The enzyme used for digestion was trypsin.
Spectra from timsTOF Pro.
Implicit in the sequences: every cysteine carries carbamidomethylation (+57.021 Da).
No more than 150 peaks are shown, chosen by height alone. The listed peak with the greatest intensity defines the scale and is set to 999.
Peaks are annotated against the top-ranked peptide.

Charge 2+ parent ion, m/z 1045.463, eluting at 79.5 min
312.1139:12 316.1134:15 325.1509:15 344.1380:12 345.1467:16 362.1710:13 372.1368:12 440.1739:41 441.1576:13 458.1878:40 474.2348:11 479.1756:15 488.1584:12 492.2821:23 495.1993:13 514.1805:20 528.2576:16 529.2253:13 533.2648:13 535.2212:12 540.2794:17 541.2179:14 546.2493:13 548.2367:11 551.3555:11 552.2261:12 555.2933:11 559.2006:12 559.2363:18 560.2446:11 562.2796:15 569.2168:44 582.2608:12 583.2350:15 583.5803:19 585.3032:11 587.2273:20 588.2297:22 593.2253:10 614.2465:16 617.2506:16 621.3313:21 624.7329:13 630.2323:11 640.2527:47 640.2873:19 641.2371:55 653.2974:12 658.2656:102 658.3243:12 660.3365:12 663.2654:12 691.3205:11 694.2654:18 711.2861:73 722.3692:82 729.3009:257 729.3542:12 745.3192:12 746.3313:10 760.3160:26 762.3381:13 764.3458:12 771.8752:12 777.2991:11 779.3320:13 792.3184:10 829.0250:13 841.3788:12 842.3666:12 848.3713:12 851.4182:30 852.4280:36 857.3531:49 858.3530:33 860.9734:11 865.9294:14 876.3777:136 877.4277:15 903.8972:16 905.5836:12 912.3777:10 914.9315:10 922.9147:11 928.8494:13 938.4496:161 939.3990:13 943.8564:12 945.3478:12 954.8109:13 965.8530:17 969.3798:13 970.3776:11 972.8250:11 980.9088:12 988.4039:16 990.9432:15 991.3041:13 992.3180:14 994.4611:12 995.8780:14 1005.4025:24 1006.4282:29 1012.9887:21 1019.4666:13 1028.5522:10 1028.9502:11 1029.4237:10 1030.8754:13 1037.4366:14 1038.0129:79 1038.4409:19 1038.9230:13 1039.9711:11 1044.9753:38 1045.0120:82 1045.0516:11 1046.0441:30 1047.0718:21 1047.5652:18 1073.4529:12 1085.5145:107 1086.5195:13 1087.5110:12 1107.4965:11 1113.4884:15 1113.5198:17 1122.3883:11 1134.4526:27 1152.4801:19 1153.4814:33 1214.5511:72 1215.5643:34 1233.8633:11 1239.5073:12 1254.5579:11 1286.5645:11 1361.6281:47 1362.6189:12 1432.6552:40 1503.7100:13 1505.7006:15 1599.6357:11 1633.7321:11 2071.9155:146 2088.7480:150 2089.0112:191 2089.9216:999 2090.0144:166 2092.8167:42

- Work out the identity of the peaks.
  492.28 y4, 621.33 y5, 722.37 y6, 851.42 y7, 938.45 y8, 1085.51 y9, 1214.55 y10, 1361.63 y11, 1432.66 y12, 1503.71 y13, 458.19 b4, 587.23 b5, 658.27 b6, 729.30 b7, 876.38 b8, 1005.40 b9, 1152.48 b10, 1239.51 b11, 914.93 y16-H2O(2+), 325.15 b3-H2O, 440.17 b4-H2O, 441.16 b4-NH3, 569.22 b5-H2O, 640.25 b6-H2O, 641.24 b6-NH3, 711.29 b7-H2O, 988.40 b9-NH3, 1134.45 b10-H2O, 559.24 a5, 848.37 a8, 2089.92 prec, 316.11 int(DEA), 560.24 a5 iso1, 1086.52 y9 iso1, 1215.56 y10 iso1

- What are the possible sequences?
  ENVDEAAFEFSETETMLK
Match probability: 99%